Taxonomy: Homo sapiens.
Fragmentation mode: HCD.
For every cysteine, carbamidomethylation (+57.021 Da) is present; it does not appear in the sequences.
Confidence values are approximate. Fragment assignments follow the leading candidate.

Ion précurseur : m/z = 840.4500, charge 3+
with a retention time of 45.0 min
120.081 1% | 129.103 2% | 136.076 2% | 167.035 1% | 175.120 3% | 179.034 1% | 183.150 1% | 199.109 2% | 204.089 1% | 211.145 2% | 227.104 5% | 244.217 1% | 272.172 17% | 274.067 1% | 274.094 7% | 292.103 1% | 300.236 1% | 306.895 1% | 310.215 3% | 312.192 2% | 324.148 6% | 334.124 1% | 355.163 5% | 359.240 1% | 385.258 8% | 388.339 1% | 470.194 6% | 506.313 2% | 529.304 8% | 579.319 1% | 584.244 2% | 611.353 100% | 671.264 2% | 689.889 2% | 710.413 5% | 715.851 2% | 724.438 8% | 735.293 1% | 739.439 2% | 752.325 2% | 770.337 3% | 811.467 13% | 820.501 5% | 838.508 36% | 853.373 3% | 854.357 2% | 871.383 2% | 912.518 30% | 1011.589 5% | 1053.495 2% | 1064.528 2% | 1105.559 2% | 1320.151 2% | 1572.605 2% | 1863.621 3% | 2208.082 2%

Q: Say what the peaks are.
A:
611.35,y5
838.51,b8
912.52,y8
272.17,y2
811.47,y7
724.44,y6
529.30,b5
385.26,y3
355.16,int. PEQ
1011.59,y9
820.50,b8-H2O
227.10,int. PE
310.22,int. PLV
175.12,y1
671.26,int. PEQDNS
739.44,b7
312.19,int. TPL
211.15,int. PL
199.11,int. TP
183.15,int. PL-CO

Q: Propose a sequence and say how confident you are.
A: KLGETPLVPEQDNSVTSIPEIPR
Confidence: 0.99

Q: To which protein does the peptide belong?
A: C-type lectin domain family 14 member A (CLEC14A, Q86T13), residues 326 to 348.

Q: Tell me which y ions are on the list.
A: y1, y2, y3, y5, y6, y7, y8 and y9.